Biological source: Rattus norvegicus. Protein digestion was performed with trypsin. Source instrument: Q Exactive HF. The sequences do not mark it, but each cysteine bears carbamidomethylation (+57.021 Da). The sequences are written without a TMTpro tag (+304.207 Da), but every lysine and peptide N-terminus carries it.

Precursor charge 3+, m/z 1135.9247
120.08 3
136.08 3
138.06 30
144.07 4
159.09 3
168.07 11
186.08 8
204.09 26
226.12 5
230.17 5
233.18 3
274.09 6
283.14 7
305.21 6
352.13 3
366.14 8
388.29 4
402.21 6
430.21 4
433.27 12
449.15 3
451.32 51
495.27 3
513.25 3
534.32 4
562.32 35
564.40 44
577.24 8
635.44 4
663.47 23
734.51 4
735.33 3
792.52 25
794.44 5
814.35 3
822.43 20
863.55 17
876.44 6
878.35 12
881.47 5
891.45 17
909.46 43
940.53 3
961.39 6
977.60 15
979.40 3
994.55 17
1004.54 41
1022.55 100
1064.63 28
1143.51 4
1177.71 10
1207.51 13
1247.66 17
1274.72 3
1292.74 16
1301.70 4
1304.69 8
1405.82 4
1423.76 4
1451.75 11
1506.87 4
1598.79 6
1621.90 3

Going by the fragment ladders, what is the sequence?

The precursor, m/z 1135.9247 with charge state 3+, has neutral mass 3404.752 Da.

y series | from C-terminus | start H2O + H+ (19.018):
y1 451.32: +432.30 = K(+304.21)
y2 564.40: +113.08 = L/I
y3 663.47: +99.07 = V
y4 792.52: +129.05 = E
y5 863.55: +71.03 = A
y6 977.60: +114.05 = N
y7 1064.63: +87.03 = S
y8 1177.71: +113.08 = L/I
y9 1292.74: +115.03 = D
y10 1405.82: +113.08 = L/I
y11 1506.87: +101.05 = T
y12 1621.90: +115.03 = D
Last y ion to whole peptide (MH+): 1783.86 = a gap, not read here

b ions, from the N-terminus, starting at a proton (1.007):
b1 433.27: +432.26 = Q with the terminal +304.21
b2 562.32: +129.05 = E
b4 822.43: +260.11 = a mass that would fit L/I + M(+15.99), or P + Y
b5 909.46: +87.03 = S
b6 1022.55: +113.09 = L/I
b8 1247.66: +225.11 = a mass that would fit P + Q
b9 1304.69: +57.03 = G
b10 1451.75: +147.06 = F
b11 1598.79: +147.04 = M(+15.99)

Across the two ladders, b 1598.79 to the complement of y 1621.90: 186.08 = W

Together the steps give QE[260.11 Da]SL[225.11 Da]GFM(ox)WDTLDLSNAEVLK, with each open stretch written as its mass. Read L as L or I.

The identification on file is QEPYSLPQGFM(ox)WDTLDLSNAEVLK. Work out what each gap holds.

260.11 = PY (calculated 260.116)
225.11 = PQ (calculated 225.111)
The whole peptide comes to 3404.746 Da, against 3404.752 measured.

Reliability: confident, 99%
Fragment annotation: 451.32 (y_1), 564.40 (y_2), 663.47 (y_3), 792.52 (y_4), 863.55 (y_5), 977.60 (y_6), 1064.63 (y_7), 1177.71 (y_8), 1292.74 (y_9), 1405.82 (y_10), 1506.87 (y_11), 1621.90 (y_12), 433.27 (b_1), 562.32 (b_2), 822.43 (b_4), 909.46 (b_5), 1022.55 (b_6), 1247.66 (b_8), 1304.69 (b_9), 1451.75 (b_10), 1598.79 (b_11), 1274.72 (y_9-H2O), 891.45 (b_5-H2O), 1004.54 (b_6-H2O), 534.32 (a_2), 794.44 (a_4), 881.47 (a_5), 994.55 (a_6), 1423.76 (a_10), 226.12 (PQ internal), 283.14 (PQG internal), 352.13 (GFM(ox) internal), 430.21 (PQGF internal), 449.15 (M(ox)WD internal), 577.24 (PQGFM(ox) internal), 120.08 (F immonium), 136.08 (Y immonium), 159.09 (W immonium), 305.21 (cleaved tag)